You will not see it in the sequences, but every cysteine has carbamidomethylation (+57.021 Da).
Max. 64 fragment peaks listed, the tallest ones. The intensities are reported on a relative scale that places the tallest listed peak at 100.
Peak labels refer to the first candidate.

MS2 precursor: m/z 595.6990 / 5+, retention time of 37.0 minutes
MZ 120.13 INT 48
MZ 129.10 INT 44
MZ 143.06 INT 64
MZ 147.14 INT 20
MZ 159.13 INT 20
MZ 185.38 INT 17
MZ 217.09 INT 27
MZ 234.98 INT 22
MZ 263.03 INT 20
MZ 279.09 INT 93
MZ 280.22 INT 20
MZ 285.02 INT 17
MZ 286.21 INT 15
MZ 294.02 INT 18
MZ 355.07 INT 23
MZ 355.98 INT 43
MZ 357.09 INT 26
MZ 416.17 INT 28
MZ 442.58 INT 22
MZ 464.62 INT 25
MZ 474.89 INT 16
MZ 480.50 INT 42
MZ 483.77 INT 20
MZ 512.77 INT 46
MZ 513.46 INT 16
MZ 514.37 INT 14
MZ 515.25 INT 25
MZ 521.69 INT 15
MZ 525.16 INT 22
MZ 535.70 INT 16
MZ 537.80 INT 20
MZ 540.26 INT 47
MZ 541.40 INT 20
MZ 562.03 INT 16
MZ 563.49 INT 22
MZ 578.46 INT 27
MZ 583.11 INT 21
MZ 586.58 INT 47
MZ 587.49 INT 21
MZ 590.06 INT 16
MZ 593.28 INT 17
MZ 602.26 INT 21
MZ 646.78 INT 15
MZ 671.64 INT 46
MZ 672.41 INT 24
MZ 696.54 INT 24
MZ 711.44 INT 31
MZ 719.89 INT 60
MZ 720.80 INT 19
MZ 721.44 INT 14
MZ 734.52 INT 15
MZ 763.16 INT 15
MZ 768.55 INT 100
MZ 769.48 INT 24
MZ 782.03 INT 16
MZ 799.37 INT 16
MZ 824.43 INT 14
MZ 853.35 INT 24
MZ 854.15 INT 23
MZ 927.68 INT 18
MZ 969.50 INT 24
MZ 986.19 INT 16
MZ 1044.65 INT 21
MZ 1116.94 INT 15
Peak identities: y5 586.58; y12^2+ 671.64; y14^2+ +PP 768.55; y14^3+ 512.77; b2 +FD 263.03; b7 799.37; b9 +LG 969.50; b5-18 515.25; b15-18^2+ 711.44; imm F 120.13; y5 isotope 587.49
What it could be: {"FDAQAHELGLAGAGTPPPKAENSEKPGER": 0.90}
Formula: C128H200N38O44; Matched intensity: 25%; Bond coverage: 6 of 28; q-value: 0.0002; Order not shown by the fragments: F1-D2, A3-E7, L8-G9, L10-T15, P18-E24, K25-R29

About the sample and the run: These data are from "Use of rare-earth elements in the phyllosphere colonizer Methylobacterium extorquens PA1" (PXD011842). Sample: Methylorubrum extorquens PA1. Experimental condition: strain: PA1; material: bacterial cells; setting: in planta (Arabidopsis thaliana phyllosphere). Enzyme: trypsin. These are HCD spectra acquired on Orbitrap Fusion. The fragment scans are low resolution (about ±0.5 m/z).